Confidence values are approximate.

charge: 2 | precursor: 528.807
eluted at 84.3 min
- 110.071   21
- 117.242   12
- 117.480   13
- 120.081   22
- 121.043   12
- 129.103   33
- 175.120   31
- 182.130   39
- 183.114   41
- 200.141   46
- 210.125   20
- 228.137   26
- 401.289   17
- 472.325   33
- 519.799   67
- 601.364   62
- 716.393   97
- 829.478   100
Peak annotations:
175.120 → y1
200.141 → a2
210.125 → b2-H2O
228.137 → b2
401.289 → y3
472.325 → y4
519.799 → p-H2O²⁺
601.364 → y5
716.393 → y6
829.478 → y7
Proposed sequence: QVLDEALLR
ID confidence: high
Mods: none | Molecular formula: C46H81N13O15 | Intensity explained: 72% | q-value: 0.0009 | Taxon: Homo sapiens | Measured neutral mass: 1055.599 Da | Order not fixed by the main ion series: Q1-V2

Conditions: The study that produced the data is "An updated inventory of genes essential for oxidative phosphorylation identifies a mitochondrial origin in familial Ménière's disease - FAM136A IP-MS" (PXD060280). Sample from Homo sapiens. For digestion, trypsin was used. The measurements used Orbitrap Exploris 480 as the mass spectrometer and HCD for fragmentation.